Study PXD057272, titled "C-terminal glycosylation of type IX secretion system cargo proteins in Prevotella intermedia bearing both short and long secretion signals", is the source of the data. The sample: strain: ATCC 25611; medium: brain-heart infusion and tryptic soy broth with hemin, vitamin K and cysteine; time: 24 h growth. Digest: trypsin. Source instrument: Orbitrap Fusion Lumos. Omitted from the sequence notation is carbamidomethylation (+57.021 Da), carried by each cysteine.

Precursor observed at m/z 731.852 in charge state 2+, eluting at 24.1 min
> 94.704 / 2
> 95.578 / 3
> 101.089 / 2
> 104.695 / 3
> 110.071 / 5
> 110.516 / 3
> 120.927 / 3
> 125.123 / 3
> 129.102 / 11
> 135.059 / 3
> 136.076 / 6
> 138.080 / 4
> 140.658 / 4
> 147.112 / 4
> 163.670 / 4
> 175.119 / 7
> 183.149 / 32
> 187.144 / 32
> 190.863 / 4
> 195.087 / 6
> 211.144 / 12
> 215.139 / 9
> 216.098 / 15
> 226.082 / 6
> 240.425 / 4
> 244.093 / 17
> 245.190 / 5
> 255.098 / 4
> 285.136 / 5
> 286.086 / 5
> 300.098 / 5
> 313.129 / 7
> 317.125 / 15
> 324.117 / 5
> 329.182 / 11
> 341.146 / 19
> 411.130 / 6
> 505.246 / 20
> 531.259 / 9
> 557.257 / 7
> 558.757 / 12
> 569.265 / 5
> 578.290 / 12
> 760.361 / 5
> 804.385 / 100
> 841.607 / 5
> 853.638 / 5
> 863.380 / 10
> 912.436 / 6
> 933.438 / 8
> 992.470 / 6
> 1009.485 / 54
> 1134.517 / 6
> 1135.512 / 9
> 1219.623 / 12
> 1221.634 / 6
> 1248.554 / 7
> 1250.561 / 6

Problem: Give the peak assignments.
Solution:
mz,ion
175.119,y1
187.144,a2
215.139,b2
216.098,GTG internal
329.182,b3
531.259,b4
558.757,y10-18^2+
578.290,y6
804.385,y8
1134.517,y10
1248.554,y11

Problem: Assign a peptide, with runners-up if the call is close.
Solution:
* TINW(+15.99)QPESTGTGR - 0.90

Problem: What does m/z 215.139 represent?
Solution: m/z 215.139 is labelled b2, which refers to the first 2 residues (TI), charge 1+.